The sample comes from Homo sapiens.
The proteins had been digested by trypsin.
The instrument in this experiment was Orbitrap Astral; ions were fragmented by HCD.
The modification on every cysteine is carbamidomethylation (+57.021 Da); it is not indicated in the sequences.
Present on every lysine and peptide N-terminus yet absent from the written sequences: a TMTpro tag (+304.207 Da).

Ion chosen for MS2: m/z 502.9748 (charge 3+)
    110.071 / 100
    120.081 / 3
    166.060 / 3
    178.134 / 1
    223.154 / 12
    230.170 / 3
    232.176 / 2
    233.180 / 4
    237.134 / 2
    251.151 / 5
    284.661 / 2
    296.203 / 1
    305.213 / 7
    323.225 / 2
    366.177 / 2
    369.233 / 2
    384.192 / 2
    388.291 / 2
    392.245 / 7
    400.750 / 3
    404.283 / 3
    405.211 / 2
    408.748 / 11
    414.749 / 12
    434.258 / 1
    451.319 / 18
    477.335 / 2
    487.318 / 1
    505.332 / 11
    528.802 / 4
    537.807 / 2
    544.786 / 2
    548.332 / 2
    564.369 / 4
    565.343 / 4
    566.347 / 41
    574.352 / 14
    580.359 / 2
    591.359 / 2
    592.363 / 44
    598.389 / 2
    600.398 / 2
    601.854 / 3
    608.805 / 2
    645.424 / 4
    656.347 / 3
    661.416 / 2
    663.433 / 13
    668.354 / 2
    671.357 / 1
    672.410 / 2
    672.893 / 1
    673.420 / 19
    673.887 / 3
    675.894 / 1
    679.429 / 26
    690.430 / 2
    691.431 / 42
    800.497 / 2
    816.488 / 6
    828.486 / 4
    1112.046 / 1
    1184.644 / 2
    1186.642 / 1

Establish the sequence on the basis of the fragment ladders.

For the precursor at m/z 502.9748 in charge state 3+, the neutral mass is 1505.903 Da.

From a start of water plus a proton (19.018), the y ions read from the C-terminal end:
y1 451.319: +432.301 = K(+304.21)
y2 566.347: +115.028 = D
y3 679.429: +113.082 = L/I
y4 816.488: +137.059 = H
The last y ion falls 690.42 short of MH+, which corresponds to an open gap

Series: b; read from: N-terminus; start: a proton (1.007):
b1 392.245: +391.238 = S with the terminal +304.21
b2 505.332: +113.087 = L/I
b3 592.363: +87.031 = S
b4 691.431: +99.068 = V
b5 828.486: +137.055 = H
Taking water and the last b ion from MH+ leaves 660.41 = an open gap

Spectrum assigned to SLSVHIDK (calc. 1505.906 Da). These steps cannot tell L from I.

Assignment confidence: secure
Annotation: 451.319 = y1, 566.347 = y2, 679.429 = y3, 816.488 = y4, 408.748 = y4 2+, 392.245 = b1, 505.332 = b2, 592.363 = b3, 691.431 = b4, 828.486 = b5, 414.749 = b5 2+, 528.802 = b7 2+, 548.332 = y2-H2O, 661.416 = y3-H2O, 487.318 = b2-H2O, 574.352 = b3-H2O, 673.420 = b4-H2O, 477.335 = a2, 564.369 = a3, 663.433 = a4, 800.497 = a5, 223.154 = HI-CO internal, 237.134 = VH internal, 251.151 = HI internal, 366.177 = HID internal, 110.071 = imm(H), 305.213 = tag ion